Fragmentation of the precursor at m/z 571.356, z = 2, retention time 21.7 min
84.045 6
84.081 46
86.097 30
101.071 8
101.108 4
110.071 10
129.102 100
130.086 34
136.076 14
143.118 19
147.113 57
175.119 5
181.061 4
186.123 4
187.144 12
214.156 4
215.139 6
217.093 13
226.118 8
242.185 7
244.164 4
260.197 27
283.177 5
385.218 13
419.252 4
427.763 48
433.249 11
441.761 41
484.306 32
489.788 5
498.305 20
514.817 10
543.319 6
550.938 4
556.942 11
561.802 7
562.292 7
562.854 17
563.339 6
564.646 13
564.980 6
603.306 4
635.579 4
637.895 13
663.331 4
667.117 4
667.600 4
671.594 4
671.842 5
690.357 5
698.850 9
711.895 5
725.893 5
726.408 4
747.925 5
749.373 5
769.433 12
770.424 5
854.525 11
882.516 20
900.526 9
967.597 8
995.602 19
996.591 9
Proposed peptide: LKERQNLLK (0.98)
Modifications: none
Molecular formula: C50H92N16O14
Calculated mass: 1140.6979 Da
Explained intensity: 57%
Cleavages seen: 6 of 8
Labelled peaks: 84.045 [imm. E-H2O]; 84.081 [imm. K-NH3]; 86.097 [imm. L/I]; 101.071 [imm. Q]; 101.108 [imm. K]; 129.102 [y1-H2O]; 130.086 [y1-NH3]; 147.113 [y1]; 242.185 [b2]; 244.164 [y4^2]; 260.197 [y2]; 385.218 [b6^2]; 433.249 [b7-NH3^2]; 441.761 [b7^2]; 489.788 [b8-NH3^2]; 498.305 [b8^2]; 514.817 [y8^2]; 769.433 [b6]; 854.525 [a7]; 882.516 [b7]; 900.526 [y7]; 995.602 [b8]

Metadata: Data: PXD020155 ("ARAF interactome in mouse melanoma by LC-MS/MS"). organism=Mus musculus. Sample conditions: strain: NRAS-mutated mouse melanoma cells; material: cultured melanoma cells; medium: HAM F-12 with 10% fetal bovine serum; extract: anti-ARAF immunoprecipitation, on-bead tryptic digest. Digestion protease: trypsin. Instrument = Q Exactive HF-X; fragmentation = HCD.